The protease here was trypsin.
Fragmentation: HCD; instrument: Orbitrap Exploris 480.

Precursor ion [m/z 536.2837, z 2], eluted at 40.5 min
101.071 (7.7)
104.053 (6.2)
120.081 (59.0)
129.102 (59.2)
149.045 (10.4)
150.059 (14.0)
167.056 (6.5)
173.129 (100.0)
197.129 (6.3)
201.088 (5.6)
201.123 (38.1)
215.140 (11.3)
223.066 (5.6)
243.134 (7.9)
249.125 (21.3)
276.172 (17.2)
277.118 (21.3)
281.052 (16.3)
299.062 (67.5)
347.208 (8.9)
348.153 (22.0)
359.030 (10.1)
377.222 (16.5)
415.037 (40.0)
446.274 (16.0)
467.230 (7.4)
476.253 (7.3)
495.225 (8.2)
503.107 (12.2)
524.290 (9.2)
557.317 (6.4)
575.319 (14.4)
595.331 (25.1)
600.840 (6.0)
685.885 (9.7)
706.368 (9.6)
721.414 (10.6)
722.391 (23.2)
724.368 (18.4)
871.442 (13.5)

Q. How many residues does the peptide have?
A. Its length is 9 residues.

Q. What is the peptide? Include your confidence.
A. SLFEAFKVM, probability 99%

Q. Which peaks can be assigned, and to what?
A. 150.059 [y1], 249.125 [y2], 377.222 [y3], 524.290 [y4], 595.331 [y5], 724.368 [y6], 871.442 [y7], 201.123 [b2], 706.368 [y6-H2O], 173.129 [a2], 201.088 [internal EA], 276.172 [internal FK], 277.118 [internal FE], 347.208 [internal AFK], 348.153 [internal FEA], 446.274 [internal AFKV], 476.253 [internal EAFK], 495.225 [internal FEAF], 104.053 [imm M], 120.081 [imm F]

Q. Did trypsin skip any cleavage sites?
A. Yes: after K7 (1 in all).